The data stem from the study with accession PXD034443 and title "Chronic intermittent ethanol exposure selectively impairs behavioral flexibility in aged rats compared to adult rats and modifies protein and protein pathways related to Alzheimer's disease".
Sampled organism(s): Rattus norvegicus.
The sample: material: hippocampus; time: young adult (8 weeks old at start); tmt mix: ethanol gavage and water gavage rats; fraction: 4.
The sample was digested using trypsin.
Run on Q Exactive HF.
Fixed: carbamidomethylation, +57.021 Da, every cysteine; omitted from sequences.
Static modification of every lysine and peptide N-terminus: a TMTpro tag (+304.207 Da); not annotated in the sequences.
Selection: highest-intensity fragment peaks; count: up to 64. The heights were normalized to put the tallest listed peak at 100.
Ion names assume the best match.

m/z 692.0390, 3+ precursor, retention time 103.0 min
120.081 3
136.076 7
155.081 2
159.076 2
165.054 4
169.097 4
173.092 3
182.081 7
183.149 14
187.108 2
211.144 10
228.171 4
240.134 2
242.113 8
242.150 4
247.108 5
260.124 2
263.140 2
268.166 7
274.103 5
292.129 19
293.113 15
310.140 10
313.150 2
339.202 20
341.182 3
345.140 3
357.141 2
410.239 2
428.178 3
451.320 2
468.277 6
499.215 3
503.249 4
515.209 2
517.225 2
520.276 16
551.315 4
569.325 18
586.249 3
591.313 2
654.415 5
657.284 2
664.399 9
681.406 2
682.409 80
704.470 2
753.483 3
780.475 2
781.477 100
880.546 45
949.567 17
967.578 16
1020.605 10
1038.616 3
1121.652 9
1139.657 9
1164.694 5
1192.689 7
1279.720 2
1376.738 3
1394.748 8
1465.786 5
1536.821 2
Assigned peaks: imm. Y 136.076, internal AT-H2O 155.081, internal SA 159.076, internal AP 169.097, internal AT 173.092, y1 182.081, internal PL-CO 183.149, internal VS 187.108, internal PL 211.144, internal AAP 240.134, internal SAT-H2O 242.113, internal LQ 242.150, internal SAT 260.124, internal ASD 274.103, y2-H2O 292.129, y2-NH3 293.113, y2 310.140, internal PLQ 339.202, internal ASDA 345.140, internal APLQ 410.239, b1 468.277, y4-NH3 503.249, y4 520.276, b2-H2O 551.315, b2 569.325, y5 591.313, a3 654.415, b3-H2O 664.399, b3 682.409, a4 753.483, b4 781.477, b5 880.546, b6-H2O 949.567, b6 967.578, b7-H2O 1020.605, b7 1038.616, b8-H2O 1121.652, b8 1139.657, b9-H2O 1192.689, b10-H2O 1279.720, b11-H2O 1394.748, b12-H2O 1465.786, b13-H2O 1536.821
Leading candidate: YTIVVSATASDAAPLQY - 99%
Modifications: only the fixed ones
Theoretical neutral mass: 2073.0955 Da
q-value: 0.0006
Measured neutral mass: 2073.095 Da
Order not shown by the fragments: A9-A12, P14-L15